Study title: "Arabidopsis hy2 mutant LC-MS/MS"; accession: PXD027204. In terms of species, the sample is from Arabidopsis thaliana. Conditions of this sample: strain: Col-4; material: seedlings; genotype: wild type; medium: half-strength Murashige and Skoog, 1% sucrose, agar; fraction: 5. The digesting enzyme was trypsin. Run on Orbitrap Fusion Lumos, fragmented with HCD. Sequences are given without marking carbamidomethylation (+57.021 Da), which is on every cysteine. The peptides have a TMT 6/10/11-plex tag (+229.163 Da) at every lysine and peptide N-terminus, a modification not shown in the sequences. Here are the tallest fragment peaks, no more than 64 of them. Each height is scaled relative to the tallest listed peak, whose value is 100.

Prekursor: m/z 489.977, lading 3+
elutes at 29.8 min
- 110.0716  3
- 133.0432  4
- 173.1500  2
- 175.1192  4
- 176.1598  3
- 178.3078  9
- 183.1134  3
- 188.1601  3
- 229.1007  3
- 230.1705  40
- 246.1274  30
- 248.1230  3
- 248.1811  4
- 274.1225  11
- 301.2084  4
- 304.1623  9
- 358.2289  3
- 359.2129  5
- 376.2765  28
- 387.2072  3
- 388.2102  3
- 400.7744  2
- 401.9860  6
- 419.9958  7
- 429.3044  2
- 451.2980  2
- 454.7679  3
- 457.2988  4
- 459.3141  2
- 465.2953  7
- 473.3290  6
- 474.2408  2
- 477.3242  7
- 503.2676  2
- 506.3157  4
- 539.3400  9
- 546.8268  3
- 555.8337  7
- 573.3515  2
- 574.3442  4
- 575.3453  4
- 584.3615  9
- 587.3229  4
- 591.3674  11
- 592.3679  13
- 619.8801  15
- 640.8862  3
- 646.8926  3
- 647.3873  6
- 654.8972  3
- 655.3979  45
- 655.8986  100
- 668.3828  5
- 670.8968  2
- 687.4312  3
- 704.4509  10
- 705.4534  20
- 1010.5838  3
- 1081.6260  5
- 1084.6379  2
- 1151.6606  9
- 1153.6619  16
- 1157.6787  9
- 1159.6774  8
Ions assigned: 376.2765 y_1 +K, 539.3400 y_2 +Y, 506.3157 y_4^2+ +KD, 584.3615 y_6^2+ +GV, 301.2084 b_1 +A, 358.2289 b_2 +G, 457.2988 b_3 +V, 465.2953 b_5^2+ +KD, 546.8268 b_6^2+ +Y, 429.3044 a_3, 230.1705 cleaved tag
Sequence: AGVKDYK 90%
Molecular formula: C59[13C]12H117N12[15N]3O17
Theoretical neutral mass: 1466.9065 Da
Bond coverage: 5 of 6
Protein match: Ribulose bisphosphate carboxylase large chain (rbcL, A0A8F5V8I7)
Residues: 15-21
Order taken from the database: K4-D5